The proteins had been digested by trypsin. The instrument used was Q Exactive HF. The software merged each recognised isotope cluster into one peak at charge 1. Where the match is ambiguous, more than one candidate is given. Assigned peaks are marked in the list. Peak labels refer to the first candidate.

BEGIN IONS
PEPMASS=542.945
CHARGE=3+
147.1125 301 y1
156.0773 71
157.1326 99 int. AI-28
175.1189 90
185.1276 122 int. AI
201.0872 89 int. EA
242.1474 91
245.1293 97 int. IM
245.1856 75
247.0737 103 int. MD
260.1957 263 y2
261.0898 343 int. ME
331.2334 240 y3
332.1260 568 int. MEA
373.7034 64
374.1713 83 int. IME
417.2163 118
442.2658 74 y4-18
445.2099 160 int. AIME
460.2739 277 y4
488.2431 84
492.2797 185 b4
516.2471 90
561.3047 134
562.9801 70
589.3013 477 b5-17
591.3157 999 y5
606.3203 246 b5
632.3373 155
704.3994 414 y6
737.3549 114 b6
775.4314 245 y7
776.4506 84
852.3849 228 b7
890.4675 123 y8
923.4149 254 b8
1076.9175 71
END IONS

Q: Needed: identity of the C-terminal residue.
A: K (lysine).

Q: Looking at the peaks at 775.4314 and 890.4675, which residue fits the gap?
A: Gap: 115.0361 | Match: aspartate (D) | Residue mass: 115.0269

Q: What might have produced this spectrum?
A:
  KSYLNMDAIMEAIK (0.99)

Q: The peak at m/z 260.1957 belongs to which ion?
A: m/z 260.1957 is labelled y2, which refers to the last 2 residues (IK), charge 1+.